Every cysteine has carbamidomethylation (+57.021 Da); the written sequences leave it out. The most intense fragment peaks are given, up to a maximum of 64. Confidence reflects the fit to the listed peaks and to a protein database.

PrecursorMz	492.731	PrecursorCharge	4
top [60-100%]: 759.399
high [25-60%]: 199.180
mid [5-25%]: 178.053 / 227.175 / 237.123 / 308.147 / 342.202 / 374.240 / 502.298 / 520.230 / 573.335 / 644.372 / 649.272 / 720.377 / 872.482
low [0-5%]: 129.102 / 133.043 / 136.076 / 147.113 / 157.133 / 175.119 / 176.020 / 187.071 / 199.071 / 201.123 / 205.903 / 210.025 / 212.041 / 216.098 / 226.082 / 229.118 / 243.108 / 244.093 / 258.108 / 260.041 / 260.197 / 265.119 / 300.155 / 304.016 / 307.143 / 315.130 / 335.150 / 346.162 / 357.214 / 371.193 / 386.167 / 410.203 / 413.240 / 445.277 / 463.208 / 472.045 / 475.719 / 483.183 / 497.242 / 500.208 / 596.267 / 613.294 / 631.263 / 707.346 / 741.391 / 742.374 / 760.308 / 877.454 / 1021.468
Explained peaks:
imm C(cam)	133.043
y(1)	175.119
a(2)	216.098
b(2)-H2O	226.082
b(2)	244.093
b(3)	315.130
y(2)	335.150
b(4)-H2O	410.203
y(3)	463.208
b(9)²⁺	475.719
y(4)	520.230
y(5)-H2O	631.263
y(5)	649.272
y(6)-NH3	760.308
b(10)	1021.468
Suggested sequence: NEAIQAAHDAVAQEGQCR, 0.90
Modifications: only the fixed ones | Molecular formula: C78H126N28O30S | Calculated monoisotopic mass: 1966.8915 Da | Explained intensity: 11% | Bond coverage: 9 of 17 | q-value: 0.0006 | From protein: Ubiquitin carboxyl-terminal hydrolase isozyme L1 (UCHL1, P09936) | Location: 136-153 | Protein's organism: Homo sapiens | Residues the ladder does not order: N1-E2, I4-D9, V11-Q13

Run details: Material from Homo sapiens was analysed. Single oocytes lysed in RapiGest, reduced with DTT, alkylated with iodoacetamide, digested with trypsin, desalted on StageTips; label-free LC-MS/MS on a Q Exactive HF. Protease used: trypsin. These are HCD spectra acquired on Q Exactive HF.